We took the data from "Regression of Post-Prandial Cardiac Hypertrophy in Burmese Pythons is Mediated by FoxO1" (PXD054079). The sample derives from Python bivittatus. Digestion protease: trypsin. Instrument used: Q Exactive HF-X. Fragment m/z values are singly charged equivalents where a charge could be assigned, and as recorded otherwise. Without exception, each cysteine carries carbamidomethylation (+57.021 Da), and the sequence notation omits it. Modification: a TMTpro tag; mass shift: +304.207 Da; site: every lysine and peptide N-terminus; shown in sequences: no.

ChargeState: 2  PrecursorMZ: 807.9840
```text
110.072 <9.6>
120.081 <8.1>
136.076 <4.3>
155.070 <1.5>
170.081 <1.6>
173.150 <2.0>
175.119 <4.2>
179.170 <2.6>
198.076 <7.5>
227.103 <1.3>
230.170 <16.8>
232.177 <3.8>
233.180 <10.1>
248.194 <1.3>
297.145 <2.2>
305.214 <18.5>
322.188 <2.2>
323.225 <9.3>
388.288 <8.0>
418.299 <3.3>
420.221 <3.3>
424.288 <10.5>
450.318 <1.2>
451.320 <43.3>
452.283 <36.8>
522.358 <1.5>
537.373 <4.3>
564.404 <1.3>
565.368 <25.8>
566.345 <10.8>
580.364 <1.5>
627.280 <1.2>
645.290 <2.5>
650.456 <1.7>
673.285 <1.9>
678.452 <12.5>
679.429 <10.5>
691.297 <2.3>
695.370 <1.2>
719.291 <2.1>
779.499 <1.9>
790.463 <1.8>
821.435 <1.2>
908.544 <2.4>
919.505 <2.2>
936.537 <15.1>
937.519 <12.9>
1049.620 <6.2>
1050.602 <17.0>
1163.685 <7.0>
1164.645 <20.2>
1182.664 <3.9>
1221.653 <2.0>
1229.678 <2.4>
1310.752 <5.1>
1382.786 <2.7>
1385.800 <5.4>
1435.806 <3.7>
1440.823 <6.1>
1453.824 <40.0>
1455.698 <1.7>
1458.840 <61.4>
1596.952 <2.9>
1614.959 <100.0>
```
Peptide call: FILEELDK (prob. 0.99)
Modified residues: only the fixed ones; Chemical formula: C63[13C]14H125N11[15N]4O21; Theoretical neutral mass: 1613.9526 Da; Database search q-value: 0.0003; Source protein: Pannexin (PANX1, A0A9F5N3S1); Protein's organism: Python bivittatus; Neutral mass: 1613.953 Da
Matched peaks:
* 1614.959 = prec
* 451.320 = y1
* 452.283 = b1
* 565.368 = b2
* 1164.645 = b7
* 305.214 = tag ion
* 1050.602 = y6
* 936.537 = b5
* 937.519 = y5
* 678.452 = b3
* 566.345 = y2
* 679.429 = y3
* 424.288 = a1
* 120.081 = Imm-F
* 1163.685 = y7
* 1049.620 = b6
* 537.373 = a2
* 908.544 = a5
* 919.505 = y5-H2O
* 790.463 = y4-H2O
* 650.456 = a3